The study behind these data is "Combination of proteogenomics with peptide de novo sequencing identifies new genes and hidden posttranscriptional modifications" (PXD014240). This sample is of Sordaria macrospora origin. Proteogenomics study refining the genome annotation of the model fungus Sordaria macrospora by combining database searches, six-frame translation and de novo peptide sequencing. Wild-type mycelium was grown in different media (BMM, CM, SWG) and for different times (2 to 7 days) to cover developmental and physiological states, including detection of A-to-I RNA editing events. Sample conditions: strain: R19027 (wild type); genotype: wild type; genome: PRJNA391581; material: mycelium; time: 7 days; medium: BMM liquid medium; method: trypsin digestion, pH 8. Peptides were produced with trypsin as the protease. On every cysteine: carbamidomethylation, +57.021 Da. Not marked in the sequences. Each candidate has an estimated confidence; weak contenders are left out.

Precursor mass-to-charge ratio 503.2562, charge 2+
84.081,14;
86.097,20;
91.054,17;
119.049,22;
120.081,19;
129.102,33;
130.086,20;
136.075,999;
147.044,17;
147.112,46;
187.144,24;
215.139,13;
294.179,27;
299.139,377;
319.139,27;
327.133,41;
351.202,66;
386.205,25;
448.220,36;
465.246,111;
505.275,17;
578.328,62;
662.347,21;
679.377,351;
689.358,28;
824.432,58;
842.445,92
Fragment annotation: 147.11 [y1], 294.18 [y2], 351.20 [y3], 465.25 [y4], 578.33 [y5], 679.38 [y6], 842.45 [y7], 327.13 [b2], 129.10 [y1-18], 130.09 [y1-17], 448.22 [y4-17], 662.35 [y6-17], 824.43 [y7-18], 299.14 [a2], 187.14 [TI-28 internal], 215.14 [TI internal], 319.14 [NGF internal], 386.21 [TING internal], 84.08 [immonium K-17], 86.10 [immonium L/I], 120.08 [immonium F], 136.08 [immonium Y]
Best hit: YYTINGFK (0.99)
Mods: none
Calculated mass: 1004.4967 Da
Error: +1.1 ppm
Matched intensity: 96%
Cleavages seen: 7 of 7
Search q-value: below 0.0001
From protein: Uncharacterized protein (SMACR_06101, A0A8S8ZST8)
Residues: 158-165
Taxon: Sordaria macrospora
Neutral mass: 1004.498 Da
Stretches of unproven order: none